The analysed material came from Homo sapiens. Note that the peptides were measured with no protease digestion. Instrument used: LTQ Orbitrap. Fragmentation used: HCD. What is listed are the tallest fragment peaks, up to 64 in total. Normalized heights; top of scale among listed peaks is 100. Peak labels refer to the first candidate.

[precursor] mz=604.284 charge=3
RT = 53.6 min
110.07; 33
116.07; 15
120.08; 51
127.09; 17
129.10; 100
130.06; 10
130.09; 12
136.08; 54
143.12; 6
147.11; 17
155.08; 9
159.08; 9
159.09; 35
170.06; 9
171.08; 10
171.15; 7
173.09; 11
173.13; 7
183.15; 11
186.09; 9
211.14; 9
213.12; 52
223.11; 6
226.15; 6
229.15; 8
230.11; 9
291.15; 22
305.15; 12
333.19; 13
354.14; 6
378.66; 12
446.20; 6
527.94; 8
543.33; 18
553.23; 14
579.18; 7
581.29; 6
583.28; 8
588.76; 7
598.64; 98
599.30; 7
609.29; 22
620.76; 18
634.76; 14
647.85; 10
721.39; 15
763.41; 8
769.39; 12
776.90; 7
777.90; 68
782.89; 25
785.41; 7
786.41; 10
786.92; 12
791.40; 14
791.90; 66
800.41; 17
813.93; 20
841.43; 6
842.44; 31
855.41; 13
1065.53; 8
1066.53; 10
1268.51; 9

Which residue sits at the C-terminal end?
Lysine, symbol K.

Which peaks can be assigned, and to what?
immonium H at 110.07 | immonium F at 120.08 | y_1-H2O at 129.10 | y_1-NH3 at 130.09 | immonium Y at 136.08 | y_1 at 147.11 | immonium W at 159.09 | b_5++ at 305.15 | y_2 at 333.19 | b_6++ at 378.66 | y_4 at 543.33 | b_9++ at 553.23 | a_5 at 581.29 | b_5 at 609.29 | b_10++ at 634.76 | y_6 at 763.41 | b_10 at 1268.51

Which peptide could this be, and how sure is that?
[Gln->pyro-Glu]-QGRFHM[Oxidation]YEGYPLWK
Assignment confidence: firm, 99%

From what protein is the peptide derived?
Purine nucleoside phosphorylase (PNP, P00491), residues 82 to 95.

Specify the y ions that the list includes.
y1, y2, y4 and y6.